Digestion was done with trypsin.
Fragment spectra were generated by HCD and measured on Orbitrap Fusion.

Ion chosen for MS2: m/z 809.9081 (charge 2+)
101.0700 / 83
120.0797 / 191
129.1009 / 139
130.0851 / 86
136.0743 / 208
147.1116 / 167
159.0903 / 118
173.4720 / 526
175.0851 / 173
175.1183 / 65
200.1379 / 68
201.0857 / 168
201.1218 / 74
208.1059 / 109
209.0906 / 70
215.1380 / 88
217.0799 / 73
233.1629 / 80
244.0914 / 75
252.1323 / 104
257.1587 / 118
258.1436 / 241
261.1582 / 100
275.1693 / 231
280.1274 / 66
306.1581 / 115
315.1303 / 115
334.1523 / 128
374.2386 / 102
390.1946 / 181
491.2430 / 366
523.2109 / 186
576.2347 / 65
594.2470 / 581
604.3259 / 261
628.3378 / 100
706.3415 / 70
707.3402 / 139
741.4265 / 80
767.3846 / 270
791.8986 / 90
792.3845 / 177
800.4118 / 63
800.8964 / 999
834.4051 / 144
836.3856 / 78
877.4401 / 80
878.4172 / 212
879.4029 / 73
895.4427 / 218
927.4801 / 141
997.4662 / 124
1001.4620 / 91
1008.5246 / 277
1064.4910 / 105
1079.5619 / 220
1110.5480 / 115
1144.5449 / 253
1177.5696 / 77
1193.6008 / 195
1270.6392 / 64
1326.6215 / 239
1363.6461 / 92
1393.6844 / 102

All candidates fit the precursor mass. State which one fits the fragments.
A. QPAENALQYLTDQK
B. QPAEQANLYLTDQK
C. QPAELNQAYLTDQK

Answer: A

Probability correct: 0.99
Fragment ions: [(101.0700, "a1"), (129.1009, "y1-H2O"), (130.0851, "y1-NH3"), (136.0743, "immonium Y"), (147.1116, "y1"), (201.0857, "internal-AE"), (208.1059, "b2-H2O"), (209.0906, "b2-NH3"), (215.1380, "internal-LT"), (217.0799, "internal-TD"), (244.0914, "internal-EN"), (257.1587, "y2-H2O"), (258.1436, "y2-NH3"), (275.1693, "y2"), (280.1274, "b3-NH3"), (390.1946, "y3"), (491.2430, "y4"), (523.2109, "b5-NH3"), (594.2470, "b6-NH3"), (604.3259, "y5"), (706.3415, "b7-H2O"), (767.3846, "y6"), (800.8964, "prec-H2O^2"), (834.4051, "b8-H2O"), (877.4401, "y7-H2O"), (878.4172, "y7-NH3"), (895.4427, "y7"), (997.4662, "b9-H2O"), (1008.5246, "y8"), (1079.5619, "y9"), (1110.5480, "b10-H2O"), (1193.6008, "y10"), (1326.6215, "b12-H2O"), (1393.6844, "y12")]